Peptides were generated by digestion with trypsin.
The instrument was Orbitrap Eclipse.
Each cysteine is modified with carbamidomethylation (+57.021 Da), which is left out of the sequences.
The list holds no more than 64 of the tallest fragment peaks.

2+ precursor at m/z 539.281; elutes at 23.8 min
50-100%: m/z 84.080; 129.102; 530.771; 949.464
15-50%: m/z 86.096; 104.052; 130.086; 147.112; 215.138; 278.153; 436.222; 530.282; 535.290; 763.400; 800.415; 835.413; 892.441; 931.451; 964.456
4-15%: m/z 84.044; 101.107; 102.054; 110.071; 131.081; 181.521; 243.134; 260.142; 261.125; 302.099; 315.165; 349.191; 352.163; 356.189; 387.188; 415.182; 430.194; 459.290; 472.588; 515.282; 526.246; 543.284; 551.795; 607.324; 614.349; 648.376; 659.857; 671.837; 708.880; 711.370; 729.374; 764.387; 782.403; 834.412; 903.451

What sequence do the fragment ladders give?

For precursor m/z 539.281 and charge 2+: neutral mass 1076.547 Da.

y ladder as read from the C-terminus, with water plus a proton (19.018) as the base:
y1 147.112: +128.094 = K
y2 278.153: +131.041 = M
y3 349.191: +71.038 = A
y4 436.222: +87.031 = S
y5 535.290: +99.068 = V
y6 648.376: +113.086 = L/I
y7 763.400: +115.024 = D
y8 892.441: +129.041 = E
y9 949.464: +57.023 = G
Going from the last y ion to the whole peptide (MH+): 128.09 = K

b ladder as read from the N-terminus, with a proton (1.007) as the base:
b? 315.165: +314.158 = possibly K + W, or Q + W
b? 430.194: +115.029 = D
b? 543.284: +113.090 = L/I
b? 729.374: +186.090 = possibly W, or S + V
b? 800.415: +71.041 = A
b? 931.451: +131.036 = M
Delta (MH+ - H2O - last b): 128.09 = K

Sequence matched: KGEDIVSAMK (theoretical mass 1076.554 Da). Telling L from I takes more than these masses.

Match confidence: good
Peak annotations:
147.112,y1
278.153,y2
349.191,y3
436.222,y4
535.290,y5
648.376,y6
763.400,y7
892.441,y8
949.464,y9
315.165,b3
430.194,b4
543.284,b5
729.374,b7
800.415,b8
931.451,b9
129.102,y1-H2O
130.086,y1-NH3
260.142,y2-H2O
261.125,y2-NH3
526.246,b5-NH3
711.370,b7-H2O
356.189,b7-H2O 2+
782.403,b8-H2O
101.107,a1
515.282,a5
530.282,p-H2O 2+
530.771,p-NH3 2+
302.099,int. GED
415.182,int. GEDI
84.044,imm(E-H2O)
84.080,imm(K-NH3)
86.096,imm(L/I)
102.054,imm(E)
104.052,imm(M)